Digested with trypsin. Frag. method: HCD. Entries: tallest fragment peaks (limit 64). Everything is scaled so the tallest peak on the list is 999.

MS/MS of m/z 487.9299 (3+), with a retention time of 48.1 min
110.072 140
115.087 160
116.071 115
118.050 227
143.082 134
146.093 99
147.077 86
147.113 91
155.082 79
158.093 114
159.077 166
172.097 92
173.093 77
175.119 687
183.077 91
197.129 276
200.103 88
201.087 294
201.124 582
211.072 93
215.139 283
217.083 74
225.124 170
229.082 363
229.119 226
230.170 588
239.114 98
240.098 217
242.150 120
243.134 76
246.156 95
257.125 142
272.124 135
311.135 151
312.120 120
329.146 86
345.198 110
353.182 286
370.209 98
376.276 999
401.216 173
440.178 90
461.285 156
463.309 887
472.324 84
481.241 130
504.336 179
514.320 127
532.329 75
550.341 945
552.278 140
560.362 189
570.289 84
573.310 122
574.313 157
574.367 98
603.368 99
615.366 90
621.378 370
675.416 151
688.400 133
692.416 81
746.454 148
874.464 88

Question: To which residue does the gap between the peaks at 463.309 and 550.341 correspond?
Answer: That is a gap of 87.032, so it matches serine (S) (residue mass 87.032).

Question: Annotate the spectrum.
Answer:
- y(1)+, 376.276
- y(2)+, 463.309
- y(3)+, 550.341
- y(4)+, 621.378
- y(5)+, 692.416
- b(2)+, 243.134
- b(5)+, 570.289
- y(3)-H2O+, 532.329
- y(4)-H2O+, 603.368
- b(2)-H2O+, 225.124
- b(3)-H2O+, 353.182
- b(4)-H2O+, 481.241
- b(5)-H2O+, 552.278
- a(2)+, 215.139
- int AEA, 272.124
- int QAE-H2O, 311.135
- int QAE, 329.146
- int LQQ, 370.209
- whole tag, 230.170

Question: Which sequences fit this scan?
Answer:
- ELQQAEAAASSK[TMT6plex], 0.99